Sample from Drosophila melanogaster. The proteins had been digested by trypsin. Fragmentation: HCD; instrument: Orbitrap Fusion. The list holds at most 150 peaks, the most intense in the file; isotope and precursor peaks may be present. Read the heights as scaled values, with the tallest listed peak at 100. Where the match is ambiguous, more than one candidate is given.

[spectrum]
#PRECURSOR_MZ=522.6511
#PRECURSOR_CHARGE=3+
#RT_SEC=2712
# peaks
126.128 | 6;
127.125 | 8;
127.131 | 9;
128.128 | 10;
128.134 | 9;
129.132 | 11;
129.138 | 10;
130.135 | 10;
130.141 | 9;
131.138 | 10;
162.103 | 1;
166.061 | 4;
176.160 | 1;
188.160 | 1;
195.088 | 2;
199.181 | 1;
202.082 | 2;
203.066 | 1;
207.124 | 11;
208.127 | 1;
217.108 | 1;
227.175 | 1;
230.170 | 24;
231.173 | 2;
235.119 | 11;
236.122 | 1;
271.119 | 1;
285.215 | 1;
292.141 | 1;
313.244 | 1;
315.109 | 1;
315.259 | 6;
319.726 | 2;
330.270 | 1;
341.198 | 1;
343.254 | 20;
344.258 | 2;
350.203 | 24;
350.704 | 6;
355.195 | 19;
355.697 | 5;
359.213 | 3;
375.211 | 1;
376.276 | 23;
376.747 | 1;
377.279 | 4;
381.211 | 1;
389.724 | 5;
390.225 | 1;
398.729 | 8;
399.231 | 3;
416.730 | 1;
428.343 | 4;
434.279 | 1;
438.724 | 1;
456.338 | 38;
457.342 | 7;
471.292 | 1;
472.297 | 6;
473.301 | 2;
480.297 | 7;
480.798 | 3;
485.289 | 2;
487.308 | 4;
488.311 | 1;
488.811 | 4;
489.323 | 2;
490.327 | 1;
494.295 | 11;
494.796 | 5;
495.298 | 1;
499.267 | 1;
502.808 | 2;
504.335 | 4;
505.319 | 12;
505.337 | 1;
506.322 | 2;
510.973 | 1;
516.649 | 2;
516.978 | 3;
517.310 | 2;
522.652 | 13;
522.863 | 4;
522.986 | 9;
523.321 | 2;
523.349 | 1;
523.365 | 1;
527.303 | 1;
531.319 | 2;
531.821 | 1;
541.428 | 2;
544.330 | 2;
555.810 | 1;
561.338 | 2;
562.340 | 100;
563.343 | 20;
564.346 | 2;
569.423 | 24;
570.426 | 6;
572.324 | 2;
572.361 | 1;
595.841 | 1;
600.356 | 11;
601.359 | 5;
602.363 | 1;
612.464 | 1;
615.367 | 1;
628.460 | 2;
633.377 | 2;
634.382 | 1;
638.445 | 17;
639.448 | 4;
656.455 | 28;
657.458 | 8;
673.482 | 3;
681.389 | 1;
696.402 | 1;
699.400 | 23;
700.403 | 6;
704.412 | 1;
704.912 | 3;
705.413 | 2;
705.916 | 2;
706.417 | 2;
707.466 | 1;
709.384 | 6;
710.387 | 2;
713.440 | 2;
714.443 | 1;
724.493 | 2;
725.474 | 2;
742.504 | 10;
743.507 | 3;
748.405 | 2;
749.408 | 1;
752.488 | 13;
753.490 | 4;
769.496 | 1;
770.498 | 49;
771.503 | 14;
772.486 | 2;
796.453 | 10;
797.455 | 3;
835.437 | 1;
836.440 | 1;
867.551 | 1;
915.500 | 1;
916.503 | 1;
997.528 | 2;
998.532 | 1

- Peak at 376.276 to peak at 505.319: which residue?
  Gap 129.043: glutamate (E), residue mass 129.043.

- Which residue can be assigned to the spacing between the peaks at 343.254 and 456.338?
  The residue mass of leucine or isoleucine (L/I) is 113.084, which matches the gap of 113.084.

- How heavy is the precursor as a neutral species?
  Evaluating 3 × (m/z − 1.00728) gives 1564.931 Da.

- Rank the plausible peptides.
  [+229.1629]-LIISNPHGEK[+229.1629]
Probability: 99%

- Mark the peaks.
  tag reporter = 126.128, tag reporter = 127.125, tag reporter = 127.131, tag reporter = 128.128, tag reporter = 128.134, tag reporter = 129.132, tag reporter = 129.138, tag reporter = 130.135, tag reporter = 130.141, tag reporter = 131.138, internal HG = 195.088, internal II-CO = 199.181, internal SN = 202.082, internal PH-CO = 207.124, internal PH-CO 13C = 208.127, internal II = 227.175, intact tag = 230.170, intact tag 13C = 231.173, internal PH = 235.119, internal PH 13C = 236.122, internal PHG = 292.141, a1 = 315.259, y4-H2O 2+ = 341.198, b1 = 343.254, b1 13C = 344.258, y4 2+ = 350.203, y4 2+ 13C = 350.704, y1 = 376.276, y1 13C = 377.279, y5-H2O 2+ = 389.724, y5-H2O 2+ 13C = 390.225, y5 2+ = 398.729, y5 2+ 13C = 399.231, a2 = 428.343, b2 = 456.338, b2 13C = 457.342, y2-H2O = 487.308, y2-H2O 13C = 488.311, b7-NH3 2+ = 494.295, b7-NH3 2+ 13C = 494.796, b7-NH3 2+ 13C2 = 495.298, y7 2+ = 499.267, b7 2+ = 502.808, y2 = 505.319, y2 13C = 506.322, precursor-H2O 3+ = 516.649, precursor-NH3 3+ = 516.978, precursor-NH3 3+ 13C = 517.310, precursor 3+ = 522.652, precursor 3+ 13C = 522.986, precursor 3+ 13C2 = 523.321, b8 2+ = 531.319, b8 2+ 13C = 531.821, a3 = 541.428, y3-H2O = 544.330, y8 2+ = 555.810, y3 = 562.340, y3 13C = 563.343, y3 13C2 = 564.346, b3 = 569.423, b3 13C = 570.426, b9 2+ = 595.841, a4 = 628.460, b4-H2O = 638.445, b4-H2O 13C = 639.448, b4 = 656.455, b4 13C = 657.458, y4-H2O = 681.389, y4 = 699.400, y4 13C = 700.403, a5 = 742.504, a5 13C = 743.507, b5-H2O = 752.488, b5-H2O 13C = 753.490, b5 = 770.498, b5 13C = 771.503, y5 = 796.453, y5 13C = 797.455, b6 = 867.551, y7 = 997.528, y7 13C = 998.532

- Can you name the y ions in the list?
  y1, y2, y3, y4, y5, y7 and y8.

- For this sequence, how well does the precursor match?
  m/z (calc) = 522.6520; error = -1.8 ppm.